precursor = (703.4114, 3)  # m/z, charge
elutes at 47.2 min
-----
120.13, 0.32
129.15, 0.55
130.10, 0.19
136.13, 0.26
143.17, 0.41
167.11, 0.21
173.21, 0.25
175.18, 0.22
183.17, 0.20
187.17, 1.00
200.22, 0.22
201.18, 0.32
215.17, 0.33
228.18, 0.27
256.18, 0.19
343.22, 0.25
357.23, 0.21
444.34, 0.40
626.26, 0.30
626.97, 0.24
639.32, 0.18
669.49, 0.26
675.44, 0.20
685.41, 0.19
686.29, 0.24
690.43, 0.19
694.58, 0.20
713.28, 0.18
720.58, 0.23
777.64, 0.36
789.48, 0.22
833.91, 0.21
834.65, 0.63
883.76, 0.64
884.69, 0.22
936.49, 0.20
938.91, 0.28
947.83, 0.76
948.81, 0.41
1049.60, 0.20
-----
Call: TIQVLNAVRPAFEPKPLSK
Probability: 0.90
Other contenders: none close
Modifications: none; Formula: C97H162N26O26; Calculated mass: 2107.2154 Da; Precursor mass error: -1.4 ppm; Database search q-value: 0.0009; Order not shown by the fragments: T1-I2, N6-K15, P16-K19
Fragment matches: 120.13: Imm-F, 129.15: y1-H2O, 187.17: a2, 215.17: b2, 343.22: b3, 444.34: y4, 669.49: y6 or b6, 720.58: y13(2+) or b13(2+), 777.64: y14(2+), 833.91: y15(2+), 883.76: y16(2+), 947.83: y17(2+)

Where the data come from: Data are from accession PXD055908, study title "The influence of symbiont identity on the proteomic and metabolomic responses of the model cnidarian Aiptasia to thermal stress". Taxonomy: Exaiptasia diaphana. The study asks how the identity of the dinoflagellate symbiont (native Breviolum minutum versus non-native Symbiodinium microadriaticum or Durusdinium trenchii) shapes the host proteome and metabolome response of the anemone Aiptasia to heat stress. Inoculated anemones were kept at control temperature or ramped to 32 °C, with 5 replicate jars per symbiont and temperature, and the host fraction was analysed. Sample details: material: host tissue fraction (symbionts removed). Enzymatic digestion was performed using trypsin. Instrument: Orbitrap Fusion Lumos (fragmentation by HCD). The fragment scans are low resolution (about ±0.5 m/z).